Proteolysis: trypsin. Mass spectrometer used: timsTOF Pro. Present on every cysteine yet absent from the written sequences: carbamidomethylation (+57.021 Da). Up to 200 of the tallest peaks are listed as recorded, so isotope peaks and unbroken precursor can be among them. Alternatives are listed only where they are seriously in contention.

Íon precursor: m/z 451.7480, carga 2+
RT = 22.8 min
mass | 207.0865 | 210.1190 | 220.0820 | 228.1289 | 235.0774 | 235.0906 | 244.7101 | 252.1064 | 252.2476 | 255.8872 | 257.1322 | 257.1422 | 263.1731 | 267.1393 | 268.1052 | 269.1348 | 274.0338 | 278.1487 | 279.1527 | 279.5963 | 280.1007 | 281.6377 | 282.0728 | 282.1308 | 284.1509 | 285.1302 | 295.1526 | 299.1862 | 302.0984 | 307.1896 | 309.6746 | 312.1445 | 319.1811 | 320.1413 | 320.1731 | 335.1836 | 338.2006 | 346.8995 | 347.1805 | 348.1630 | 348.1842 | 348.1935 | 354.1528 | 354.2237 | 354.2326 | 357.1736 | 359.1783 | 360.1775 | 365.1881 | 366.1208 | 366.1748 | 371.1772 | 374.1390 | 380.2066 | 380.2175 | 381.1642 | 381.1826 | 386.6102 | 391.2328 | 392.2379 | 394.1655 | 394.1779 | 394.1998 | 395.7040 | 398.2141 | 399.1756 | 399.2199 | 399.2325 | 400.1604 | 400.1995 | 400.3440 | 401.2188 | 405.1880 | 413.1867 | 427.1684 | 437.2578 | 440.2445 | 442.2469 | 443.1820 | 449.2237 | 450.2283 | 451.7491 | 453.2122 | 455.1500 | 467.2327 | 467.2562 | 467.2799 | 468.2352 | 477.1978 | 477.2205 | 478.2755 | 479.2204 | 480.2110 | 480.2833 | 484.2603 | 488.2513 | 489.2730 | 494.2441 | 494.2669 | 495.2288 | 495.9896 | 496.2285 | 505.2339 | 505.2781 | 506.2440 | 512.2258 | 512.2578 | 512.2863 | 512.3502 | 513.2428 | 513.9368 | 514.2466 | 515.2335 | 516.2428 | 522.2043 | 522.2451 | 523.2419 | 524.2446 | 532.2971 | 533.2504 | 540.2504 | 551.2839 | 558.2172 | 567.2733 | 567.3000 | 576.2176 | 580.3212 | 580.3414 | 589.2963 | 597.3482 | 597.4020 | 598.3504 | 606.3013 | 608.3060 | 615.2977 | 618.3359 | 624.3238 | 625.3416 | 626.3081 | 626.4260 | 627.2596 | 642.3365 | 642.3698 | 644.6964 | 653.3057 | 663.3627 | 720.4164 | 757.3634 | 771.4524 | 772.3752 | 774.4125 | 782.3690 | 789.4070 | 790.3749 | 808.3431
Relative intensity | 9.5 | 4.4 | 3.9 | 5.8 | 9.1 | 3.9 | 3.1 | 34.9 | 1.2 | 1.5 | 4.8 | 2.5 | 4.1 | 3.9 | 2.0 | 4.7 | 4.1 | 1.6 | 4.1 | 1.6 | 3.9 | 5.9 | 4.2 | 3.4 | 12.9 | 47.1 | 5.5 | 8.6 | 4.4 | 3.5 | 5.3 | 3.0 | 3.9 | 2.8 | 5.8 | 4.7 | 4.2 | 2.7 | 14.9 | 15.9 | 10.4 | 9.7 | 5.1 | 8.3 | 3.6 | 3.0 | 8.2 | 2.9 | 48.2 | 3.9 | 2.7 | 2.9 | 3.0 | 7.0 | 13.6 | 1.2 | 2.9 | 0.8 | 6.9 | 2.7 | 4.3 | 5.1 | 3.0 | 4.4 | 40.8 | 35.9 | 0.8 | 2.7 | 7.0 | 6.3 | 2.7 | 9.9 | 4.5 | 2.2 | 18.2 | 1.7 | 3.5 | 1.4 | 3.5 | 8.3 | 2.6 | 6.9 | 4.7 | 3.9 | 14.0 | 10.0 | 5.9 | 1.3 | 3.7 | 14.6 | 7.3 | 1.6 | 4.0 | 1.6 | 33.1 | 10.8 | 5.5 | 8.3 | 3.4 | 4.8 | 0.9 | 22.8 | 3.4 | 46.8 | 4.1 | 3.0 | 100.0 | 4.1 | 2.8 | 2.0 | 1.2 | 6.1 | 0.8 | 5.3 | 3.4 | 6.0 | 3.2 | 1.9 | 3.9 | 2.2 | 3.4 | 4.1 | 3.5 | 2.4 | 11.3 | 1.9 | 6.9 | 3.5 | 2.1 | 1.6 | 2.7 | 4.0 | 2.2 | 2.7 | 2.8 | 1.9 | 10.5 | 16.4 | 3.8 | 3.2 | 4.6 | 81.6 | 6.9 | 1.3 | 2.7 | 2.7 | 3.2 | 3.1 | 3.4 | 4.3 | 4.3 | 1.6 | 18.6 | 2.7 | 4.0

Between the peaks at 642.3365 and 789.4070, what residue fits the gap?
That is a gap of 147.0705, so it matches phenylalanine (F) (residue mass 147.0684).

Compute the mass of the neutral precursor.
Take the m/z, subtract 1.00728, multiply what remains by 2, and you get 901.481 Da.

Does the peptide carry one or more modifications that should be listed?
Modifications to report: none.

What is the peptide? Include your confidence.
LFHNIMK
Assignment confidence: high, 98%
Close rivals: none

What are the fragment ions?
278.1487 (y(2)), 365.1881 (internal-HNI), 380.2066 (b(3)-H2O), 391.2328 (y(3)), 392.2379 (y(3) isotope), 398.2141 (b(3)), 399.1756 (internal-FHN), 399.2199 (b(3) isotope), 451.7491 (precursor++), 484.2603 (a(4)), 488.2513 (y(4)-NH3), 494.2441 (b(4)-H2O), 495.2288 (b(4)-NH3), 496.2285 (internal-HNIM), 505.2781 (y(4)), 512.2578 (b(4)), 597.3482 (a(5)), 608.3060 (b(5)-NH3), 625.3416 (b(5)), 642.3365 (y(5)), 772.3752 (y(6)-NH3), 789.4070 (y(6))

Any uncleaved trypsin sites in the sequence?
It has none.